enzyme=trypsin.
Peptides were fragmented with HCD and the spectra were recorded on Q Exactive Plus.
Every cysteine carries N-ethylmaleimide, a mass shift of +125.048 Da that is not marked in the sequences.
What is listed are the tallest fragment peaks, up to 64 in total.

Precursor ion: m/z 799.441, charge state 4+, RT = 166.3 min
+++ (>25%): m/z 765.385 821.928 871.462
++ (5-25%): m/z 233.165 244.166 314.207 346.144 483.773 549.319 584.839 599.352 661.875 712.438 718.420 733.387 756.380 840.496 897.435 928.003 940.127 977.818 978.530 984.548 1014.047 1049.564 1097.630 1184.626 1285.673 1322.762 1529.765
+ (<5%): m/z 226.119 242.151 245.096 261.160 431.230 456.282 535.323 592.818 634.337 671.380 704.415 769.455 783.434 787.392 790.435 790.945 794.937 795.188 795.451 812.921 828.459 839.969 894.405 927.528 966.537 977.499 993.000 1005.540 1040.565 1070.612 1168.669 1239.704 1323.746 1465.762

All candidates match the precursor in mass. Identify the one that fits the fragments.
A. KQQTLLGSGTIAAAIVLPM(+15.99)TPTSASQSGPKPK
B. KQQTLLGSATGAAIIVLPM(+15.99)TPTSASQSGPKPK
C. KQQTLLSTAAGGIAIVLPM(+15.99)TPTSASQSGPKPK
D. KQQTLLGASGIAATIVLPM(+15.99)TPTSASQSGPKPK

Answer: D

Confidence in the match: 99%
Peaks accounted for: 765.39 is y15^2, 871.46 is y17^2, 821.93 is y16^2, 984.55 is b10, 1529.77 is y15, 1184.63 is y12, 733.39 is y15-CH4SO^2, 928.00 is y18^2, 661.88 is b14-H2O^2, 978.53 is y19^2, 1014.05 is y20^2, 1097.63 is b11, 1049.56 is y21^2, 756.38 is y15-H2O^2, 712.44 is b6, 1285.67 is y13, 244.17 is y2, 346.14 is internal PM(+15.99)T, 584.84 is b12^2, 483.77 is b10-H2O^2, 840.50 is b8, 599.35 is b5, 718.42 is b15-H2O^2, 549.32 is b11^2, 314.21 is internal TIV, 245.10 is internal PM(+15.99), 1040.57 is y21-H2O^2, 1465.76 is y15-CH4SO, 1005.54 is y20-NH3^2, 456.28 is internal QTLL, 794.94 is prec-H2O^4, 795.19 is prec-NH3^4, 1168.67 is b12, 634.34 is y13-H2O^2, 592.82 is y12^2, 769.46 is b7, 812.92 is y16-H2O^2, 1239.70 is b13, 966.54 is b10-H2O, 242.15 is internal LGA, 927.53 is b9, 828.46 is y8